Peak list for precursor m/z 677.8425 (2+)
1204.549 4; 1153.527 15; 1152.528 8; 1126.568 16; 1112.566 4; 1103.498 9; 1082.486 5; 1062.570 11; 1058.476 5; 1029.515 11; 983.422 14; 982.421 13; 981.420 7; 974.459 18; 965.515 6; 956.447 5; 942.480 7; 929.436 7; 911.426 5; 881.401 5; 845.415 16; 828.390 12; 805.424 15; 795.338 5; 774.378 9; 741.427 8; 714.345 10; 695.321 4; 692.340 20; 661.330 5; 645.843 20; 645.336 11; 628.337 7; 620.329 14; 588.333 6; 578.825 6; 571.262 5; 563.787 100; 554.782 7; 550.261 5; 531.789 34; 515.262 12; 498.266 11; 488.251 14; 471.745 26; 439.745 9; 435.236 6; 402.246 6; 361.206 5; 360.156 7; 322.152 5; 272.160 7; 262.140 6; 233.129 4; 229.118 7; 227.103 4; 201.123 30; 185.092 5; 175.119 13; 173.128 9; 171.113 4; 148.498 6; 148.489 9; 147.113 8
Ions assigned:
- 175.12: y1
- 185.09: internal PS
- 201.12: a2
- 229.12: b2
- 322.15: internal PSH
- 435.24: y3
- 439.75: y7-CH4SO^2
- 471.75: y7^2
- 515.26: y8^2
- 531.79: y9-CH4SO^2
- 550.26: b5
- 554.78: y9-H2O^2
- 563.79: y9^2
- 588.33: y10-CH4SO^2
- 620.33: y10^2
- 628.34: y5-CH4SO
- 645.34: b6-H2O
- 645.84: precursor-CH4SO^2
- 692.34: y5
- 741.43: y6-CH4SO
- 774.38: b7-NH3
- 805.42: y6
- 942.48: y7
- 965.52: y8-CH4SO
- 1029.52: y8
- 1062.57: y9-CH4SO
- 1126.57: y9
Best match: DLPSHIQEM[Oxidation]LR (secure)
Modified residues: oxidation on M9
Calculated mass: 1353.6711 Da
Taxon: Mus musculus
Precursor neutral mass: 1353.670 Da
Residues the ladder does not order: Q7-E8, M9-L10
Probable second peptide in the scan: KPFDPENTEEAEFHVDK (3+), giving y1 147.11, y2 262.14, y3 361.21, b4 488.25, y4 498.27, b6 714.35, b7 828.39, y7 845.42, b8 929.44, y8 974.46, b9 1058.48, y9 1103.50, y10 1204.55

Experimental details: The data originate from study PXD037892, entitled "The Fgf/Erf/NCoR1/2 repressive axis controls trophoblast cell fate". The material is from Mus musculus. Experimental condition: strain: TSGFP trophoblast stem cell line; material: trophoblast stem cells; genotype: Tbl1x-3xFlag overexpression; treatment: PD0325901; dose: 3 µM; extract: anti-FLAG co-immunoprecipitation of nuclear extract, on-bead digest; method: Orbitrap Fusion Lumos. Proteins were cut into peptides with trypsin. MS2 fragmentation method: HCD.